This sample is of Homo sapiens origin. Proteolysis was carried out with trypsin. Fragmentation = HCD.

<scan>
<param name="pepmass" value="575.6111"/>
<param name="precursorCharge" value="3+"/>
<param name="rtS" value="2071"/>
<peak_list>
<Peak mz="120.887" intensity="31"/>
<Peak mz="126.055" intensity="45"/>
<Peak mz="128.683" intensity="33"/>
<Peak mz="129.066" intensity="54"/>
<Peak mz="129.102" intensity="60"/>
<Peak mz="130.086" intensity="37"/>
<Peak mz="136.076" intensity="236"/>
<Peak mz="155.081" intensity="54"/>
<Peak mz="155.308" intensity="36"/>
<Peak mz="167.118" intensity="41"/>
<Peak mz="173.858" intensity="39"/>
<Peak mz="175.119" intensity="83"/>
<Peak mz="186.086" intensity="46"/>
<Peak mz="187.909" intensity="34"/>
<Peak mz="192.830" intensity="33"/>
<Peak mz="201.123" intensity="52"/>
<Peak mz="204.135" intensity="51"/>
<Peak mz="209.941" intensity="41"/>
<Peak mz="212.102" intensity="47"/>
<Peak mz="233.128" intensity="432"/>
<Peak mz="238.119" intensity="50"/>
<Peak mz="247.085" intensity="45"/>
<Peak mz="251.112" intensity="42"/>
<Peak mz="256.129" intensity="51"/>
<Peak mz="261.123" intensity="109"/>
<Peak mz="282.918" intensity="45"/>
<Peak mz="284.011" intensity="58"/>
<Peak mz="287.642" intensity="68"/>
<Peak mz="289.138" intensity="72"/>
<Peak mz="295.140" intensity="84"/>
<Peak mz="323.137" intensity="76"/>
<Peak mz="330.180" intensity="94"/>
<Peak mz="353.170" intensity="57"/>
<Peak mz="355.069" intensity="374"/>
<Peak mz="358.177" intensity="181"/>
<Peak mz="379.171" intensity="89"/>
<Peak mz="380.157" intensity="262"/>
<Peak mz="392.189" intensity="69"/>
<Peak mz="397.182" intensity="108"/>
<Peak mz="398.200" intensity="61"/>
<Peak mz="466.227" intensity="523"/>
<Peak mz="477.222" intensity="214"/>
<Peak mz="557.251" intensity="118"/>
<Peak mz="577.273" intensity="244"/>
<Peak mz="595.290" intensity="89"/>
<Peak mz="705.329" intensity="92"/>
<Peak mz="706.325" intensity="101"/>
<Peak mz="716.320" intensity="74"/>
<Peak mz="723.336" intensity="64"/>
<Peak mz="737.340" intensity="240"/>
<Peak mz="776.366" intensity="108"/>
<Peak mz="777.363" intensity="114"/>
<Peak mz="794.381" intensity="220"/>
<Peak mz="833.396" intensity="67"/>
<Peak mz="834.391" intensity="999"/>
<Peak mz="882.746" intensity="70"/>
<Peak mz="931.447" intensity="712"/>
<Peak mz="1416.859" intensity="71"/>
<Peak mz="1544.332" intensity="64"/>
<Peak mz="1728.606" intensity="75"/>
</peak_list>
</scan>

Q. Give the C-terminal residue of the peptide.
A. Arginine, R.

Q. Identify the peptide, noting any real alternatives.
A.
1. QGPGGPTQAPPYPGMNR: confident

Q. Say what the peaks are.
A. 136.076 imm Y | 155.081 GP internal | 175.119 y1 | 186.086 b2 | 212.102 GPG internal | 233.128 PY-28 internal | 238.119 GPT-18 internal | 256.129 GPT internal | 261.123 PY internal | 287.642 y5^2 | 323.137 b4-17 | 358.177 PPY internal | 379.171 b5-18 | 380.157 b5-17 | 397.182 b5 | 398.200 PTQA internal | 466.227 y8^2 | 477.222 y4 | 557.251 y5-17 | 577.273 b7-18 | 595.290 b7 | 705.329 b8-18 | 706.325 b8-17 | 723.336 b8 | 737.340 y6 | 776.366 b9-18 | 777.363 b9-17 | 794.381 b9 | 834.391 y7 | 931.447 y8

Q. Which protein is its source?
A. AT-rich interactive domain-containing protein 1B (ARID1B, Q8NFD5), residues 1549 to 1565.

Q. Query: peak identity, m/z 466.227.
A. m/z 466.227 is labelled y8^2, which refers to the last 8 residues (PPYPGMNR), charge 2+.